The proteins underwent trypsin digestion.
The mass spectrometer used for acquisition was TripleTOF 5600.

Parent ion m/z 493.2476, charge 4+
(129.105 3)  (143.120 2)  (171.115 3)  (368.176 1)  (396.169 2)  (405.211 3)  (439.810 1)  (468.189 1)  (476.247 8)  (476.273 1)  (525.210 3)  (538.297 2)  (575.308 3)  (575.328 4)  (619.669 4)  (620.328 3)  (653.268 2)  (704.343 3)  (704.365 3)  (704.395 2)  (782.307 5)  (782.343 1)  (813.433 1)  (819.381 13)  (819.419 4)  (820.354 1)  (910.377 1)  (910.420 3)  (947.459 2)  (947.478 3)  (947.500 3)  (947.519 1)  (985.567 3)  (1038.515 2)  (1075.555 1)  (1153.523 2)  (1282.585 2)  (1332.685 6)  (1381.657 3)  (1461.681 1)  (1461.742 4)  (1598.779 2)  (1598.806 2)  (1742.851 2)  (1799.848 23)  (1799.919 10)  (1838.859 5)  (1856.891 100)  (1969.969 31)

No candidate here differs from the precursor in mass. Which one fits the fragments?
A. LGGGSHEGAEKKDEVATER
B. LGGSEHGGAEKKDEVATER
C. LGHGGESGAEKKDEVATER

LGGGSHEGAEKKDEVATER, candidate A.

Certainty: 0.99
Peak assignments:
- 405.21: y3
- 476.25: y4
- 575.31: y5
- 704.37: y6
- 819.38: y7
- 947.48: y8
- 1075.56: y9
- 538.30: y9++
- 1332.69: y12
- 1461.74: y13
- 1598.78: y14
- 1742.85: y16
- 1799.85: y17
- 1856.89: y18
- 171.12: b2
- 1838.86: y18-H2O
- 143.12: a2
- 1969.97: prec